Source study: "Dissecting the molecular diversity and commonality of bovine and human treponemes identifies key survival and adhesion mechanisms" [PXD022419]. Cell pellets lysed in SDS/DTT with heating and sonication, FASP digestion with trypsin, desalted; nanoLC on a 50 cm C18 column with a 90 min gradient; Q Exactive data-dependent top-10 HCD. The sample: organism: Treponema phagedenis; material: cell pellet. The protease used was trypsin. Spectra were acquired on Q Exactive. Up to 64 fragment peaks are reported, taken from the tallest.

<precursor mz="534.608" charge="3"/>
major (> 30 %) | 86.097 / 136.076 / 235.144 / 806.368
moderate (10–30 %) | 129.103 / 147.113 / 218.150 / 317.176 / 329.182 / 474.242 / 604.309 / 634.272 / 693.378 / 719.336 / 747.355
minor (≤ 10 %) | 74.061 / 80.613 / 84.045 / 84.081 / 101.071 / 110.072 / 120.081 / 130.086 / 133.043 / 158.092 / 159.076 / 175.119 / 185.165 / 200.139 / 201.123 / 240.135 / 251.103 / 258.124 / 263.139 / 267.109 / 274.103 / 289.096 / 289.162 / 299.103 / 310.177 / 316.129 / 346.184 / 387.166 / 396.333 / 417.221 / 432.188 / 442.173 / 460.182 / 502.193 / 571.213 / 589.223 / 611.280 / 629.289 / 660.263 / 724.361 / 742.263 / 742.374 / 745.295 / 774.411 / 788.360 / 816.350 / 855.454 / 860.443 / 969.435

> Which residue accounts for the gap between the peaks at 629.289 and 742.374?
The distance between the peaks is 113.085, which fits the residue mass of leucine or isoleucine (L/I), 113.084.

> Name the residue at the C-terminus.
Residue: arginine (R).

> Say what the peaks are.
- 84.045: imm(E-H2O)
- 84.081: imm(K-NH3)
- 86.097: imm(L/I)
- 101.071: imm(Q)
- 133.043: imm(C(cam))
- 158.092: y1-NH3
- 175.119: y1
- 240.135: b2-H2O
- 289.096: internal C[+57.0215]GA
- 289.162: y3
- 346.184: y4
- 417.221: y5
- 474.242: y6
- 611.280: b6-H2O
- 629.289: b6
- 634.272: y7
- 724.361: b7-H2O
- 742.374: b7
- 747.355: y8
- 855.454: b8
- 860.443: y9

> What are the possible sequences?
- EKGAQDIIIC[+57.0215]GAGGGR - very high, 99%

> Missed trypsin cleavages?
The missed-cleavage count is 1, with no cut after K2.

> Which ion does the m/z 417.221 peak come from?
The peak at m/z 417.221 is y5: the last 5 residues (AGGGR), charge 1+.

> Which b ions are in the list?
b6, b7 and b8.